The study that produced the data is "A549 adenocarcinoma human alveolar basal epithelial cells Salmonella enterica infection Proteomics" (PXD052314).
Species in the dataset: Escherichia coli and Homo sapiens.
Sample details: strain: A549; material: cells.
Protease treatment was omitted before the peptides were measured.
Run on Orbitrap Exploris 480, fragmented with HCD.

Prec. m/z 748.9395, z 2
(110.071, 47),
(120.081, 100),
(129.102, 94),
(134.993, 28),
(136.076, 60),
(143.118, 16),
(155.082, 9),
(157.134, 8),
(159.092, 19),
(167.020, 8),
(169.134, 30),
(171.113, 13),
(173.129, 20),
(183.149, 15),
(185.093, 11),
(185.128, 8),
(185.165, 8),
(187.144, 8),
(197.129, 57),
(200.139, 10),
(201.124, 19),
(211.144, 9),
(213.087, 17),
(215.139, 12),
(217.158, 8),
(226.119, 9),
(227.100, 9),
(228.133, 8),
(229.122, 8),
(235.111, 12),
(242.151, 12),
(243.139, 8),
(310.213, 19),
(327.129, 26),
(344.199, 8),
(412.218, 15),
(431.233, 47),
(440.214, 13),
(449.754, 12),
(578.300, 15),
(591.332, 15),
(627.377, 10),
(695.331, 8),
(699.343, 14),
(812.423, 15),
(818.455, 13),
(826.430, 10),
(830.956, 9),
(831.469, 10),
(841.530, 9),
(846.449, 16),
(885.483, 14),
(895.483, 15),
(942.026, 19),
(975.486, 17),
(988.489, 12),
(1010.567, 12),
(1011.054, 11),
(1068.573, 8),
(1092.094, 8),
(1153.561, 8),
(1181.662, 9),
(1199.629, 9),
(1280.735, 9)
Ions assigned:
y2	217.158
b2	213.087
b3	327.129
b4	440.214
b8	826.430
b10	1068.573
b11	1181.662
b11++	591.332
b12	1280.735
b7-H2O	695.331
a2	185.093
a4	412.218
Match: PDNISSVLNKLVVV
Match probability: 90%
Calculated monoisotopic mass: 1495.8610 Da; Precursor error: +2.3 ppm; Matched intensity: 13%; Protein: UTP--glucose-1-phosphate uridylyltransferase (UGP2, Q16851); Residues: 98-111; Taxon: Homo sapiens; Precursor neutral mass: 1495.864 Da; Residues whose order the peaks leave open: P1-D2, S5-L8, N9-K10